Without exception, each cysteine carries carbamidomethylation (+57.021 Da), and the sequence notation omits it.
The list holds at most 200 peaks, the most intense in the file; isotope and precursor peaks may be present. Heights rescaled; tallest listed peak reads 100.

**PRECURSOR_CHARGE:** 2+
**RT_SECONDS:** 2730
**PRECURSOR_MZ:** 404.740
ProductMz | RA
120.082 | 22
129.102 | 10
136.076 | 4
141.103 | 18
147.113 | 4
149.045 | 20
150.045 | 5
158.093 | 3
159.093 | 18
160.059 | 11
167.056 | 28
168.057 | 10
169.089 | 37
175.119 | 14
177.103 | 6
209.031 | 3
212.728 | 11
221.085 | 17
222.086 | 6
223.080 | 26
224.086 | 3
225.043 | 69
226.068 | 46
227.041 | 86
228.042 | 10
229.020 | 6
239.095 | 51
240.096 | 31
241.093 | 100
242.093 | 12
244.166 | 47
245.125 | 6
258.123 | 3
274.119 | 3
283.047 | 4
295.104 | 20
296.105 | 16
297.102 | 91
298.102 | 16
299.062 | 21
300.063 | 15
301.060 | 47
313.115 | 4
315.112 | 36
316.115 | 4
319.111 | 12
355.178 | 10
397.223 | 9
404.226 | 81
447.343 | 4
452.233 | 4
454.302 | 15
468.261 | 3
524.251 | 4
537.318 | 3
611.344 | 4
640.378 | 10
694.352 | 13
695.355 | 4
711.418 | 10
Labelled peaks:
y1	147.11
y2	244.17
y4	454.30
y5	640.38
y6	711.42
b3	355.18
b4	452.23
y1-18	129.10
a2	141.10
imm. W	159.09
Proposed peptide: PAWPLPK
Confidence: probable
Alternatives: n/a
Theoretical neutral mass: 807.4643 Da; Explained intensity: 12%; Bond coverage: 6 of 6; Protein: phosphoserine transaminase (serC, Q57BJ3); Organism: Brucella abortus

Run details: The specimen is from Brucella abortus. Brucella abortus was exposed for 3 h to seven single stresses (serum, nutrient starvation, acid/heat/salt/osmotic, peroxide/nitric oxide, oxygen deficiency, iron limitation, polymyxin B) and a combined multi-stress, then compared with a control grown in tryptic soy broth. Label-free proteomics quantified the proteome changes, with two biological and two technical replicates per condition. Conditions of this sample: strain: 104-M; material: cells. Enzyme: trypsin. Recorded on Q Exactive.